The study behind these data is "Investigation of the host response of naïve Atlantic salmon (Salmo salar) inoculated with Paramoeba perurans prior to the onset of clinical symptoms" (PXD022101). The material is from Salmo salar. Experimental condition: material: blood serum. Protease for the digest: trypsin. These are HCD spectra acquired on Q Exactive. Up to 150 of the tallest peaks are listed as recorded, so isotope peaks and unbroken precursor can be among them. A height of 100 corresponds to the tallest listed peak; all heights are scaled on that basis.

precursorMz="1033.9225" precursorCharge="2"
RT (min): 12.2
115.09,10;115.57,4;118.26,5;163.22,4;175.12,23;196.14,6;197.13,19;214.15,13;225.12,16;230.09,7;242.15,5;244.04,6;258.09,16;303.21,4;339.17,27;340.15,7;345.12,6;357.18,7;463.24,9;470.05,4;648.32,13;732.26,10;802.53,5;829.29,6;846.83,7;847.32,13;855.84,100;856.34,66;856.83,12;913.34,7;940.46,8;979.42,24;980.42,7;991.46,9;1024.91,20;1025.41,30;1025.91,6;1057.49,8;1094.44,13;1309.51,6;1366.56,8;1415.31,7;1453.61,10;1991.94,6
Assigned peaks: 175.12 is y1 | 303.21 is y2 | 463.24 is y3 | 648.32 is y5 | 979.42 is y8 | 1094.44 is y9 | 1366.56 is y12 | 855.84 is y15++ | 913.34 is y16++ | 242.15 is b2 | 357.18 is b3 | 846.83 is y15-H2O++ | 847.32 is y15-NH3++ | 225.12 is b2-NH3 | 339.17 is b3-H2O | 340.15 is b3-NH3 | 214.15 is a2 | 1024.91 is precursor-H2O++ | 1025.41 is precursor-NH3++ | 230.09 is int(PC[Carbamidomethyl]-CO) | 258.09 is int(PC[Carbamidomethyl]) | 345.12 is int(PC[Carbamidomethyl]S) | 856.34 is y15++ isotope | 980.42 is y8 isotope | 1025.91 is precursor-NH3++ isotope
Assignment: QLDPC[Carbamidomethyl]SGNTDC[Carbamidomethyl]GNGQC[Carbamidomethyl]KR
Confidence: 99%
Modifications: carbamidomethylation on C5, carbamidomethylation on C11 and carbamidomethylation on C16
Formula: C77H127N29O32S3
Calculated mass: 2065.8364 Da
Mass error: -2.9 ppm
Bond coverage: 9 of 17
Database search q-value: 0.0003
Protein: EGF-like domain-containing protein (LOC106606371, A0A1S3S0Q1)
Taxon: Salmo salar
Residues whose order the peaks leave open: Q1-L2, P4-S6, G7-T9, C11-N13, G14-Q15